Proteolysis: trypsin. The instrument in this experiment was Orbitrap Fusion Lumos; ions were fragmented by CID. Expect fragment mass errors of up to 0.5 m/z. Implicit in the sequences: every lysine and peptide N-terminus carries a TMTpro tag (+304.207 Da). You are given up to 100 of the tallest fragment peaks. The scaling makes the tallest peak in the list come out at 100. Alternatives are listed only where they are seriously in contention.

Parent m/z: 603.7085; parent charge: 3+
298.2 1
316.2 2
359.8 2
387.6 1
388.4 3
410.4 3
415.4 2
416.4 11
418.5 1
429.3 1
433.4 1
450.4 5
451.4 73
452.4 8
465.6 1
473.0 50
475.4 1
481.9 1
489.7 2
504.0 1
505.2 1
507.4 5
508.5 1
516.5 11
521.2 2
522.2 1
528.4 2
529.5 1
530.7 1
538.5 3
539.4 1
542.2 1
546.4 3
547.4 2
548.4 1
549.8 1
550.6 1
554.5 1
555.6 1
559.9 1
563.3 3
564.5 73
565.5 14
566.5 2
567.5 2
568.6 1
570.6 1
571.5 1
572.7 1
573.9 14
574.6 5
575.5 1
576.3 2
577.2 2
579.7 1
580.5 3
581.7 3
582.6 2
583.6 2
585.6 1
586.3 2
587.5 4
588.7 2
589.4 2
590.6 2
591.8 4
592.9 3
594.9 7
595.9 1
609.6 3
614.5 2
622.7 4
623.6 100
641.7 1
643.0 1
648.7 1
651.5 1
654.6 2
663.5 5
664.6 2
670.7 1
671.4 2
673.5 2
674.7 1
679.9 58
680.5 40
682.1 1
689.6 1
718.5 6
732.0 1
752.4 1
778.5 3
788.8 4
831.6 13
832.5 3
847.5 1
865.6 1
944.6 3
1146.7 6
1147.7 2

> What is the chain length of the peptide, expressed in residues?
The peptide is 10 residues long.

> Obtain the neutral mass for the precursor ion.
1808.104 Da, calculated as (m/z − 1.00728) × 3.

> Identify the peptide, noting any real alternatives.
- NWLLLSDVLK, confident, 99%

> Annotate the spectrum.
y1 451.4, y2 564.5, y3 663.5, y4 778.5, b3 718.5, b4 831.6, b4++ 416.4, b5 944.6, b5++ 473.0, b6++ 516.5, b7 1146.7, b7++ 573.9, b8++ 623.6, b9++ 679.9, b6-H2O++ 507.4, b8-H2O++ 614.5, y1 13C 452.4, y2 13C 565.5, y3 13C 664.6, b4 13C 832.5, b7 13C 1147.7